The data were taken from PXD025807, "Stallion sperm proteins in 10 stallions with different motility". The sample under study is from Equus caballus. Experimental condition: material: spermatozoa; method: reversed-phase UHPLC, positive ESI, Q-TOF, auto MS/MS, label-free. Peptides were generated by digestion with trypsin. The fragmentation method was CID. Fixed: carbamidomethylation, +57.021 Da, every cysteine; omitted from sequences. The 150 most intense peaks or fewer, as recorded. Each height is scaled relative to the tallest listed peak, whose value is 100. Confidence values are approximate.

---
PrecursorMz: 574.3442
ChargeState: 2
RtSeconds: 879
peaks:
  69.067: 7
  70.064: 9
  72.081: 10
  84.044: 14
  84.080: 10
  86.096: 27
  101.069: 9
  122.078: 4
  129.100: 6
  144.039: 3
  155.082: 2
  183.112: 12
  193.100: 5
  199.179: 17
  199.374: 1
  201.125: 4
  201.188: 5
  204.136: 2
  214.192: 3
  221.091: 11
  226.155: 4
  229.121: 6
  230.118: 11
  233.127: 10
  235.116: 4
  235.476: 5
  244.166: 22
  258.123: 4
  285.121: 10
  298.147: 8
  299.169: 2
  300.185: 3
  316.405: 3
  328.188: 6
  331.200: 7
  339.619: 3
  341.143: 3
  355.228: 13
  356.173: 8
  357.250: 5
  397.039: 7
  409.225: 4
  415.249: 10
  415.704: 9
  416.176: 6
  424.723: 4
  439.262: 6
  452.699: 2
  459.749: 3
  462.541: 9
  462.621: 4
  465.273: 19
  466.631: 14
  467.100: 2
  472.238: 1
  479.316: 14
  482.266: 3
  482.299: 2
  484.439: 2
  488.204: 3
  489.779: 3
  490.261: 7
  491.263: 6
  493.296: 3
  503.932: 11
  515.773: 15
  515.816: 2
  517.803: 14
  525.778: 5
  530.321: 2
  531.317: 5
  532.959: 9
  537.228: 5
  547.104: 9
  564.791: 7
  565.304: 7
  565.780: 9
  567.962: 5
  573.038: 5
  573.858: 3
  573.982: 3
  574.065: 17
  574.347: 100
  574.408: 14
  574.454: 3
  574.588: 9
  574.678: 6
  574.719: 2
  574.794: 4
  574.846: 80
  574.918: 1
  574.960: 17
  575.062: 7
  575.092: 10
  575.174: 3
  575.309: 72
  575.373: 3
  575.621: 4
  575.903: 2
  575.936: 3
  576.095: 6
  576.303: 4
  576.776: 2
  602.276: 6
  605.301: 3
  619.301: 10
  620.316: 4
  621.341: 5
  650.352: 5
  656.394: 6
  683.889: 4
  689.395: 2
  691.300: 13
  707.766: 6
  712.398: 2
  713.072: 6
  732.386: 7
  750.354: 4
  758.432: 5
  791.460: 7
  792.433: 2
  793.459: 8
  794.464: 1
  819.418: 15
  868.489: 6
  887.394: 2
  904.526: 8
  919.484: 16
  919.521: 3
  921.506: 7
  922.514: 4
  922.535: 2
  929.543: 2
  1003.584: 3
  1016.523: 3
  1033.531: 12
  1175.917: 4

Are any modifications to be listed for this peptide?
No, nothing to report.

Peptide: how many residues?
The peptide has 10 residues.

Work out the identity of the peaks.
244.166: y2; 357.250: y3; 656.394: y6; 793.459: y7; 921.506: y8; 517.803: y9²⁺; 355.228: b3; 621.341: b5; 904.526: b8; 226.155: y2-H2O; 199.179: a2; 574.347: precursor²⁺; 70.064: imm P; 84.044: imm E-H2O; 84.080: imm K-NH3; 86.096: imm L/I; 794.464: y7 iso1; 922.514: y8 iso1

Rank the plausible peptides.
#1 ILQHEGLLPK [firm, 99%]